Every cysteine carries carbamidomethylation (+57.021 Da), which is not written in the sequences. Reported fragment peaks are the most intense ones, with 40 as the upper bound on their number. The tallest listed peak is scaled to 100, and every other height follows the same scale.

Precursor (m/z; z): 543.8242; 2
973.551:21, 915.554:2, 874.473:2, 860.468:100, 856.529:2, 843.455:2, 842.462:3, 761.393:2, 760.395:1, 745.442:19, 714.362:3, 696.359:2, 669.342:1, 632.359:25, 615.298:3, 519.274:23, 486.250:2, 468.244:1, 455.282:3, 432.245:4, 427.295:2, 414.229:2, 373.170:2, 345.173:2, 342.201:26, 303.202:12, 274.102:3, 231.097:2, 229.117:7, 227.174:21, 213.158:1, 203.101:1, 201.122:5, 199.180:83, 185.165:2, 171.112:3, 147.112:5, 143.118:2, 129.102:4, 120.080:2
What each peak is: 147.112 = y1 +K, 303.202 = y3 +GV, 432.245 = y4 +E, 519.274 = y5 +S, 632.359 = y6 +L, 745.442 = y7 +L, 860.468 = y8 +D, 973.551 = y9 +L, 227.174 = b2 +LL, 342.201 = b3 +D, 455.282 = b4 +L, 129.102 = y1-H2O, 414.229 = y4-H2O, 842.462 = y8-H2O, 199.180 = a2, 201.122 = LS internal, 229.117 = LD internal, 274.102 = SEG internal, 373.170 = SEGV internal
Ranking: {"LLDLLSEGVK": 0.99}
Error: +0.6 ppm | Bonds covered: 8 of 9 | Protein match: Probable arginine--tRNA ligase, cytoplasmic (rars-1, Q19825) | Neutral mass: 1085.634 Da | Order not fixed by the main ion series: G8-V9

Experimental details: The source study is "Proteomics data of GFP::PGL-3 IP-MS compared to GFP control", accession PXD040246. The biological source of the sample is Caenorhabditis elegans. Conditions of this sample: material: embryos; treatment: heat stress (26 °C); extract: GFP-Trap immunoprecipitation. Protease for the digest: trypsin. Note that the data were acquired on Orbitrap Exploris 480 with HCD fragmentation.